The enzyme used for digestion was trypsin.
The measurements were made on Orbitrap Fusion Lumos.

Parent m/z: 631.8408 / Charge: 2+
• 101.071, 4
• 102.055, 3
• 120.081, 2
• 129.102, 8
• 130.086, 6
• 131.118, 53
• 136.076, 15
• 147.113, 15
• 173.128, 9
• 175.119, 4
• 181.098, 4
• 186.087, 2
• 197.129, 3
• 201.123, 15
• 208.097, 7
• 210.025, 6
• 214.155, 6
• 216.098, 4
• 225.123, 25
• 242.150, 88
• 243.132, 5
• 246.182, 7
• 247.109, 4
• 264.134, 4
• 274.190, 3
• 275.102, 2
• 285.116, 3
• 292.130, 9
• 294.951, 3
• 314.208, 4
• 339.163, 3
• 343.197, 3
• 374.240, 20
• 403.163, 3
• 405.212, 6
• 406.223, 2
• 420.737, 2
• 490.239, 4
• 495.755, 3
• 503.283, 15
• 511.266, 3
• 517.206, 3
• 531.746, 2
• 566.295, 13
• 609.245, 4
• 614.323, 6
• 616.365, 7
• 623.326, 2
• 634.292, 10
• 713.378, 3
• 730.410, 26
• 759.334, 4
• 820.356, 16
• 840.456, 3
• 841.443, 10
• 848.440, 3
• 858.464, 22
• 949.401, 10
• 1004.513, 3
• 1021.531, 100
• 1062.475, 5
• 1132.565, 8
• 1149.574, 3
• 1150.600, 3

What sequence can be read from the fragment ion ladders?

From precursor m/z 631.8408 and charge 2+, the neutral mass comes to 1261.667 Da.

y fragments, read from the C-terminus, starting with one water and one proton (19.018):
y1 147.113: +128.095 = K
y2 246.182: +99.069 = V
y? 374.240: +128.058 = a gap, perhaps Q, or A + G
y? 503.283: +129.043 = E
y? 616.365: +113.082 = L/I
y? 730.410: +114.045 = N
y? 858.464: +128.054 = Q
y? 1021.531: +163.067 = Y
What remains between the final y ion and the whole peptide (MH+)? 241.14 = a gap, perhaps L/I + Q

Reading from the N-terminal end, the b series starts at a proton (1.007):
b2 242.150: +241.143 = a gap, perhaps L/I + Q
b3 405.212: +163.062 = Y

The steps fix [241.143]YQNLE[128.058]VK, where a mass stands for residues that they leave open. Leu and Ile weigh the same, so both are written L.

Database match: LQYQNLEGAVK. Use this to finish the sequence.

241.143 Da is LQ, whose residues add up to 241.143.
128.058 Da is GA, whose residues add up to 128.059.
Peptide mass: 1261.667 Da (calculated).

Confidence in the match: 0.99
Assignments: y9 at 1021.531, b2 at 242.150, y7 at 730.410, b2-NH3 at 225.123, y8 at 858.464, y4 at 374.240, y1 at 147.113, y5 at 503.283, Imm-Y at 136.076, y10-H2O++ at 566.295, y8-NH3 at 841.443, QY internal at 292.130, y10-NH3 at 1132.565, y1-H2O at 129.102, y2 at 246.182, y6 at 616.365, a2 at 214.155, b3 at 405.212, y1-NH3 at 130.086, LE internal at 243.132, Imm-Q at 101.071, QY-CO internal at 264.134, y7-NH3 at 713.378, y9-NH3 at 1004.513, Imm-E at 102.055, y8-H2O at 840.456, y9++ at 511.266, p-NH3++ at 623.326, y8-H2O++ at 420.737
Another precursor seems to contribute: SLLEGEGSSGGGGR (2+, m/z 631.80): y1 at 175.119, b2 at 201.123, b3 at 314.208, y6 at 490.239, y8 at 634.292, y10 at 820.356, y11 at 949.401, y12 at 1062.475